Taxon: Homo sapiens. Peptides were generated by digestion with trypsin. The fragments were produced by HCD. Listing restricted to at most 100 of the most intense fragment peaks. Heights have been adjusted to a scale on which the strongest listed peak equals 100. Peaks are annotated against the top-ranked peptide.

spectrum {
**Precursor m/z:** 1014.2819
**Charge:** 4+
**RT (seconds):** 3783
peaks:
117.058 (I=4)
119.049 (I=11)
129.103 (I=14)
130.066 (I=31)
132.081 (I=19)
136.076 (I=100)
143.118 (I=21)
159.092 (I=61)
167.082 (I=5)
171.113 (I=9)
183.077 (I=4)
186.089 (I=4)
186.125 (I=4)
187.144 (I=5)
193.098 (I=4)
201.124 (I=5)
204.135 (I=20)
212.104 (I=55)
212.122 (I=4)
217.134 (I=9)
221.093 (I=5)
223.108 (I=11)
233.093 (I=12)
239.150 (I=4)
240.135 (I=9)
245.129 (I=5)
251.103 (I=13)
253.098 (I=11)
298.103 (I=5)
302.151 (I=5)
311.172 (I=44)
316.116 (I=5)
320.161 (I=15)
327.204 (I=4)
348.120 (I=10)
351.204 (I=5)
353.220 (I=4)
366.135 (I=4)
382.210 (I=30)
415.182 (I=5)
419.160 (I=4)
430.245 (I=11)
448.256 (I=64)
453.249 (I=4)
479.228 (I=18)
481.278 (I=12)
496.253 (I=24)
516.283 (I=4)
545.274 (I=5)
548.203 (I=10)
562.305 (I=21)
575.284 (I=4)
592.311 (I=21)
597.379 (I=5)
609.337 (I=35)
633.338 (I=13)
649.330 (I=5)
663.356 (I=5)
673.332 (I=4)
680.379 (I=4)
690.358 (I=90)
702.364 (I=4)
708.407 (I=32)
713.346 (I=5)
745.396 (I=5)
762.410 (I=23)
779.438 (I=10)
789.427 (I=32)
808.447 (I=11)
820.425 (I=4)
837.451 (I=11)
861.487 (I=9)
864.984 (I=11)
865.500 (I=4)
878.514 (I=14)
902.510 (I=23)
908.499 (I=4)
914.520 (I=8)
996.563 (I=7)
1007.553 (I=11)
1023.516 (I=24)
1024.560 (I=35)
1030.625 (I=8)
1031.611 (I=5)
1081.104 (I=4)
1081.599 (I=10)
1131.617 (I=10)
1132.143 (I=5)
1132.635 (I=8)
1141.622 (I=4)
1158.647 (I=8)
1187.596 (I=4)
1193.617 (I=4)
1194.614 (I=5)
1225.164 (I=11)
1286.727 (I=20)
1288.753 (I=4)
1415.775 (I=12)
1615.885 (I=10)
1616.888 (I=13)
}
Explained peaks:
204.14 → y2
351.20 → y3
448.26 → y4
562.31 → y5
633.34 → y6
690.36 → y7
789.43 → y8
902.51 → y9
1286.73 → y13
1415.78 → y14
1615.89 → y16
808.45 → y16++
864.98 → y17++
914.52 → y18++
1024.56 → y20++
1081.10 → y21++
171.11 → b2
382.21 → b4
481.28 → b5
779.44 → b8
878.51 → b9
1007.55 → b10
1193.62 → b12
129.10 → y1-H2O
186.13 → y2-H2O
430.25 → y4-H2O
545.27 → y5-NH3
673.33 → y7-NH3
649.33 → b7-NH3
762.41 → b8-NH3
861.49 → b9-NH3
143.12 → a2
186.09 → AN internal
193.10 → GY-CO internal
201.12 → IS internal
212.10 → PN internal
217.13 → PF-CO internal
221.09 → GY internal
223.11 → YS-CO internal
233.09 → YS-H2O internal
245.13 → PF internal
251.10 → YS internal
298.10 → EAD-H2O internal
302.15 → PFG internal
311.17 → VPN internal
316.12 → EAD internal
320.16 → GYV internal
327.20 → NLV internal
415.18 → VEAD internal
496.25 → PNVAN internal
609.34 → PNVANL internal
136.08 → Y immonium
159.09 → W immonium
1081.60 → y21++ isotope
1194.61 → b12 isotope
1616.89 → y16 isotope
Peptide candidates:
* AVPNVANLVEADYSYWTLGYVISLEGAQKLVGANPFGK - very high, 99%
Calculated monoisotopic mass: 4053.0888 Da | Explained intensity: 73% | Source protein: Procollagen galactosyltransferase 2 (COLGALT2, Q8IYK4) | Protein positions: 481-518 | Precursor neutral mass: 4053.098 Da | Residues whose order the peaks leave open: A1-V2, P3-N4, A6-L8, A11-D12, Y13-T17, G19-Y20, S23-L24, G26-K29, G37-K38